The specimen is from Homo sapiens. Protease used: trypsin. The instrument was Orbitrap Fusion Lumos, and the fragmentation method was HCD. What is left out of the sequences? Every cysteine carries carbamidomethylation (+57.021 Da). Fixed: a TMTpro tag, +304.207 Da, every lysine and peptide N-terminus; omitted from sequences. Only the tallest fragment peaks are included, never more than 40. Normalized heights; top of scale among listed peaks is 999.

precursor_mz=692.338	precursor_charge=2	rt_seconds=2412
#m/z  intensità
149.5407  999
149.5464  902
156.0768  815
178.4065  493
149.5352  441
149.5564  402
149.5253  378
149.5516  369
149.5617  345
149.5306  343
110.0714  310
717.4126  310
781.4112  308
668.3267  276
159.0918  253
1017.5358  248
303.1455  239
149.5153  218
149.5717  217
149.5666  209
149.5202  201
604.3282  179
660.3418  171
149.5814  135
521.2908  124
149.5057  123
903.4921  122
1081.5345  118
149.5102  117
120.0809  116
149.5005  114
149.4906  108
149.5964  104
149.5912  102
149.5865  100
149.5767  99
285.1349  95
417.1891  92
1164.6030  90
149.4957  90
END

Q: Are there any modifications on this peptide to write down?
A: Reportable modification: yes; oxidation on M3.

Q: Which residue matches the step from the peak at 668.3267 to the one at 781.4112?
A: Difference 113.0845, in line with leucine or isoleucine (L/I) (residue mass 113.0841).

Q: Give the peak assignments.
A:
156.0768 y1
303.1455 y2
417.1891 y3
521.2908 b2
668.3267 b3
781.4112 b4
1081.5345 b6
285.1349 y2-H2O
604.3282 b3-CH4SO
717.4126 b4-CH4SO
903.4921 b5-CH4SO
1017.5358 b6-CH4SO
1164.6030 b7-CH4SO
660.3418 precursor-CH4SO²⁺
110.0714 H immonium
120.0809 F immonium
159.0918 W immonium

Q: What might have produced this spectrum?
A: SEM[Oxidation]IWNFH
Certainty: very strong, 99%
Not ruled out: none

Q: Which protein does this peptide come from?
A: Protein-glutamine gamma-glutamyltransferase 2 (TGM2, P21980), residues 328 to 335.

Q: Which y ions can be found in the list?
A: y1, y2 and y3.

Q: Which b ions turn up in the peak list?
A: b2, b3, b4 and b6.